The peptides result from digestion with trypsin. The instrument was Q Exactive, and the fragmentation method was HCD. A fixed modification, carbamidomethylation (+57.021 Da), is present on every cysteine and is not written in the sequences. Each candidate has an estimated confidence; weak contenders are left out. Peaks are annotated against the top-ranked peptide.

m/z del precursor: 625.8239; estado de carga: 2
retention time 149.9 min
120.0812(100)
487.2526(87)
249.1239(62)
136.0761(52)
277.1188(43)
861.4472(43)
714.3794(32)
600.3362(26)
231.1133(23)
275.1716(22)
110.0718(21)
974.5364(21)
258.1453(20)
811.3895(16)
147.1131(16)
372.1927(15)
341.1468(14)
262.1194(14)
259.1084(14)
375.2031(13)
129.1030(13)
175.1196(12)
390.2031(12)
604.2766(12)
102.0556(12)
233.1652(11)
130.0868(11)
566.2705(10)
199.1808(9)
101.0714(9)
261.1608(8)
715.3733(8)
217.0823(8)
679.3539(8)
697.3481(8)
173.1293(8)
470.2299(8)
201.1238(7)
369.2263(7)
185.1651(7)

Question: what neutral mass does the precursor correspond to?
It is 1249.633 Da, since (m/z − 1.00728) × 2 gives that value.

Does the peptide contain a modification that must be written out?
No reportable modification.

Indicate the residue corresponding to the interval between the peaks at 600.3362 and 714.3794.
For a gap of 114.0432, the match is asparagine (N), with residue mass 114.0429.

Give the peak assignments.
mz,ion
101.0714,imm. Q
102.0556,a(1)+
120.0812,imm. F
129.1030,y(1)-H2O+
130.0868,y(1)-NH3+
147.1131,y(1)+
233.1652,int. FL-CO
249.1239,a(2)+
258.1453,y(2)-NH3+
259.1084,b(2)-H2O+
261.1608,int. FL
262.1194,int. FN
275.1716,y(2)+
277.1188,b(2)+
341.1468,int. PDQ
372.1927,b(3)-H2O+
375.2031,int. LFN
390.2031,b(3)+
470.2299,y(4)-NH3+
487.2526,y(4)+
600.3362,y(5)+
697.3481,y(6)-NH3+
714.3794,y(6)+
861.4472,b(7)+
974.5364,y(8)+

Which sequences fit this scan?
EFLFNLPDQK
Chance of being right: 0.99
Other candidates: none

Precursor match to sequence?
Since the calculated m/z is 625.8244, the error works out to -0.8 ppm.

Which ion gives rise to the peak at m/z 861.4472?
m/z 861.4472, ion b(7)+, the first 7 residues (EFLFNLP), charge 1+.